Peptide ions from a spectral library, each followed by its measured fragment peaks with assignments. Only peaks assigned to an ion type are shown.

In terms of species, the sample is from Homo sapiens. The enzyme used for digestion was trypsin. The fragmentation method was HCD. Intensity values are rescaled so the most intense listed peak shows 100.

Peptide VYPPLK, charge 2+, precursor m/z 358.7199
129.102 = 3% = y1-H2O
130.086 = 2% = y1-NH3
136.075 = 74% = Y immonium
147.112 = 7% = y1
167.118 = 1% = internal PP-CO
183.149 = 4% = internal PL-CO
195.112 = 4% = internal PP
211.144 = 5% = internal PL
227.654 = 8% = y4++
233.128 = 2% = internal YP-CO
235.144 = 59% = a2
260.196 = 5% = y2
261.123 = 2% = internal YP
263.138 = 6% = b2
308.196 = 7% = internal PPL
339.239 = 2% = y3-H2O
436.291 = 8% = y4-H2O
454.301 = 100% = y4
617.364 = 6% = y5
Posterior probability: 90%

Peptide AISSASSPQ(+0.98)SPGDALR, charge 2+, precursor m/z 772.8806
157.133 = 17% = a2
159.076 = 3% = internal SA
185.128 = 16% = b2
254.148 = 3% = b3-H2O
341.181 = 11% = b4-H2O
359.242 = 9% = y3
412.217 = 6% = b5-H2O
471.238 = 6% = y9++
628.344 = 20% = y6
672.320 = 4% = y14-NH3++
715.371 = 19% = y7
941.467 = 100% = y9
996.462 = 5% = b11-H2O
997.462 = 6% = b11-NH3
1028.495 = 29% = y10
1115.530 = 45% = y11
1186.560 = 12% = y12
1273.590 = 7% = y13
1360.647 = 21% = y14
Posterior probability: 99%